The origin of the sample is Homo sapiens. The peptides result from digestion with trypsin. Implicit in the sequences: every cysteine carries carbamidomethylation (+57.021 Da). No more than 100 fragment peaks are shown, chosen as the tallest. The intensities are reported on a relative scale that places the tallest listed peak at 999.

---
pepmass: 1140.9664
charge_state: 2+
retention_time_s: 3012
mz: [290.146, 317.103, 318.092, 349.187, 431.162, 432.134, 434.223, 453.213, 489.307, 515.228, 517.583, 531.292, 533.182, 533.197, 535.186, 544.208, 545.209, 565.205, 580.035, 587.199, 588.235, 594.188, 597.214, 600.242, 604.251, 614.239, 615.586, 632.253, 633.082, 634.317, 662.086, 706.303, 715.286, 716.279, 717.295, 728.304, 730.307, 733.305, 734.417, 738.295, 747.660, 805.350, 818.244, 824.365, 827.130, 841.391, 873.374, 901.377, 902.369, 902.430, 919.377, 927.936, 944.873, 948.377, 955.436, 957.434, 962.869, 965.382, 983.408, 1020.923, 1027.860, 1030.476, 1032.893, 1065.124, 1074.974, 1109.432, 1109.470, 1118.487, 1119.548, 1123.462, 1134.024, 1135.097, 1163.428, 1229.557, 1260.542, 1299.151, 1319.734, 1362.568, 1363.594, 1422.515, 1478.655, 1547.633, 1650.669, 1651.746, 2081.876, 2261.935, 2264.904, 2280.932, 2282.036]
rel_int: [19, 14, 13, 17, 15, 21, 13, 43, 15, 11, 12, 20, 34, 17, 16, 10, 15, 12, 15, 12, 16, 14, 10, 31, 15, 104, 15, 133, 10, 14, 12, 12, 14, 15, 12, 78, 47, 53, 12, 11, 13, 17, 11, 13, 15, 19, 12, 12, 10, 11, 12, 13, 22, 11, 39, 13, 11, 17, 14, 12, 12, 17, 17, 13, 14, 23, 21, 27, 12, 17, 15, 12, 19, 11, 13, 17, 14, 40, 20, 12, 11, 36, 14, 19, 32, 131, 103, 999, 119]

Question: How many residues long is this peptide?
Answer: 18 amino acid residues.

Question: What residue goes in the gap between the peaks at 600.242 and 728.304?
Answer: The gap comes to 128.062. The residue that fits is glutamine (Q), residue mass 128.059.

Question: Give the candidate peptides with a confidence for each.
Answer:
1. NSDDTVTWDEYNIQM(ox)YDR: 99%

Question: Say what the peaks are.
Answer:
290.146	y2
453.213	y3
600.242	y4
728.304	y5
841.391	y6
955.436	y7
1118.487	y8
1362.568	y10
432.134	b4
533.182	b5
632.253	b6
733.305	b7
919.377	b8
1163.428	b10
824.365	y6-NH3
614.239	b6-H2O
715.286	b7-H2O
716.279	b7-NH3
901.377	b8-H2O
902.369	b8-NH3
2280.932	p
318.092	internal SDD

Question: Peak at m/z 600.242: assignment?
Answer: The annotation at m/z 600.242 is y4, which stands for the last 4 residues (MYDR), charge 1+.